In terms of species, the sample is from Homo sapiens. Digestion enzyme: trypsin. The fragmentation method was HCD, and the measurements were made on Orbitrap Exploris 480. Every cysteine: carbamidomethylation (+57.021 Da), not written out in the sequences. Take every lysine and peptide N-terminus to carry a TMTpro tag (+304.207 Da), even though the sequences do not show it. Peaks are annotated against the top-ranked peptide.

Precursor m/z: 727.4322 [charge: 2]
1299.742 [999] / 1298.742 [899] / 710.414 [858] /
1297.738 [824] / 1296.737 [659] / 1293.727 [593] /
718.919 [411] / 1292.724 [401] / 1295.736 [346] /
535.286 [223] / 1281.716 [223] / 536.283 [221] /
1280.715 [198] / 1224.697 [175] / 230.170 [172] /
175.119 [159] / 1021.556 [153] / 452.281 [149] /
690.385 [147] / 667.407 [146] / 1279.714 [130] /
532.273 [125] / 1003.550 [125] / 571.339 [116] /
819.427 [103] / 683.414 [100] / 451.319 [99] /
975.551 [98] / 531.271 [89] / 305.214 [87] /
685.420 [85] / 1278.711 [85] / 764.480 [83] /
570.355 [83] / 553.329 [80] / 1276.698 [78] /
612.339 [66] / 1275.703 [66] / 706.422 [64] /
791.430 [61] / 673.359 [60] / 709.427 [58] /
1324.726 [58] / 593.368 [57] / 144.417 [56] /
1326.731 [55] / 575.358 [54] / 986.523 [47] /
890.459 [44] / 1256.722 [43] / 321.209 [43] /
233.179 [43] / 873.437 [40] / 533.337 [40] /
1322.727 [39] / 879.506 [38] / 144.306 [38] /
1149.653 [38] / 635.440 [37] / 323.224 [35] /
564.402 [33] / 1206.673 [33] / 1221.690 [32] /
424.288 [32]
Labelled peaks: precursor-NH3++ 718.919, b3 690.385, b6 1003.550, b4 819.427, y1 451.319, a6 975.551, tag ion 305.214, y4 764.480, a4 791.430, b3-NH3 673.359, b2 575.358, b6-NH3 986.523, b5 890.459, b5-NH3 873.437, y5 879.506, y3 635.440, y2 564.402
Peptide call: NRDEAIK (prob. 90%)
Modified residues: only the fixed ones | Formula: C50[13C]14H110N14[15N]4O19 | Monoisotopic mass: 1452.8546 Da | Share of listed intensity explained: 14% | Order taken from the database: N1-R2